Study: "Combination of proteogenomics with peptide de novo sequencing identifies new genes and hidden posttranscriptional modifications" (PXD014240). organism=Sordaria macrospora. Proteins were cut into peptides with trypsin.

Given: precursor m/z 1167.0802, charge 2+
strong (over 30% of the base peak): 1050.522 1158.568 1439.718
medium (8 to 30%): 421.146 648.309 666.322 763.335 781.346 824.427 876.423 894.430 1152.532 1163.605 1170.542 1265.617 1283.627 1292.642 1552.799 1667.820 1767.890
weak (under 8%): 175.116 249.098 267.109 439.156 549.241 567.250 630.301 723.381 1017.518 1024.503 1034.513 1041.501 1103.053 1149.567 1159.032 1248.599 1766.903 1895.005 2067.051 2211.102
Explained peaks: 175.12: y1 +R, 723.38: y6, 824.43: y7 +T, 1050.52: y9 +PE, 1163.61: y10 +I, 1292.64: y11 +E, 1439.72: y12 +F, 1552.80: y13 +I, 1766.90: y15 +VD, 1895.01: y16 +K, 2067.05: y18 +GD, 267.11: b2 +EH, 439.16: b4 +GD, 567.25: b5 +K, 666.32: b6 +V, 781.35: b7 +D, 894.43: b8 +I, 1041.50: b9 +F, 1170.54: b10 +E, 1283.63: b11 +I, 1667.82: b15, 249.10: b2-H2O, 421.15: b4-H2O, 549.24: b5-H2O, 648.31: b6-H2O, 763.34: b7-H2O, 876.42: b8-H2O, 1152.53: b10-H2O, 1265.62: b11-H2O, 1158.57: parent-NH3++
Sequence: EHGDKVDIFEIPETGQYTVR, almost certain
Error: +5.3 ppm
Intensity explained: 88%
Cleavages seen: 13 of 19
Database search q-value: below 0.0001
From protein: Fatty acid synthase subunit alpha (SMACR_00841, A0A8S8ZM27)
Position in protein: 672-691
Observed mass: 2332.146 Da
Stretches of unproven order: E1-H2, G3-D4, P12-E13, Q16-V19